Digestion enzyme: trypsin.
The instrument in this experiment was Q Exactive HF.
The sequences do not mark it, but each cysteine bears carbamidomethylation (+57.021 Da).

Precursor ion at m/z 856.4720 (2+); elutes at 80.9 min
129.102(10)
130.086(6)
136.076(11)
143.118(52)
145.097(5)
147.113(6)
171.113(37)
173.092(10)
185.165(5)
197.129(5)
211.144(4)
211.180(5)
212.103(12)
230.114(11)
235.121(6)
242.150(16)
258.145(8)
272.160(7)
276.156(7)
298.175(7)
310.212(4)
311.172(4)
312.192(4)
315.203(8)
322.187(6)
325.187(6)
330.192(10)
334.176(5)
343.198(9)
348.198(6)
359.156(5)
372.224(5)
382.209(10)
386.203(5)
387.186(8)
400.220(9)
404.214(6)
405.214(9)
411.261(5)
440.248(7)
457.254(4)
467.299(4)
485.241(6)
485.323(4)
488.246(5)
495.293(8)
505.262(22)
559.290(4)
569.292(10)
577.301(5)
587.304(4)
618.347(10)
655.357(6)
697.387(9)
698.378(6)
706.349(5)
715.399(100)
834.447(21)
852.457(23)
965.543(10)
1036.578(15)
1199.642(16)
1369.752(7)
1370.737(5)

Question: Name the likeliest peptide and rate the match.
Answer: GIATGLYAIHPLTQEK, secure, 99%

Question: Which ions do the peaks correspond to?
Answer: 147.113 y1+, 276.156 y2+, 404.214 y3+, 505.262 y4+, 618.347 y5+, 715.399 y6+, 852.457 y7+, 965.543 y8+, 1036.578 y9+, 1199.642 y10+, 1369.752 y12+, 171.113 b2+, 242.150 b3+, 343.198 b4+, 400.220 b5+, 129.102 y1-H2O+, 130.086 y1-NH3+, 258.145 y2-H2O+, 386.203 y3-H2O+, 387.186 y3-NH3+, 697.387 y6-H2O+, 698.378 y6-NH3+, 834.447 y7-H2O+, 325.187 b4-H2O+, 382.209 b5-H2O+, 495.293 b6-H2O+, 143.118 a2+, 315.203 a4+, 372.224 a5+, 145.097 int(AT-CO), 173.092 int(AT), 211.144 int(PL), 212.103 int(TQ-H2O), 230.114 int(TQ), 235.121 int(HP), 272.160 int(TGL), 312.192 int(PLT), 322.187 int(AIH), 334.176 int(GLY), 359.156 int(TQE), 405.214 int(GLYA), 440.248 int(PLTQ), 569.292 int(PLTQE), 136.076 Y immonium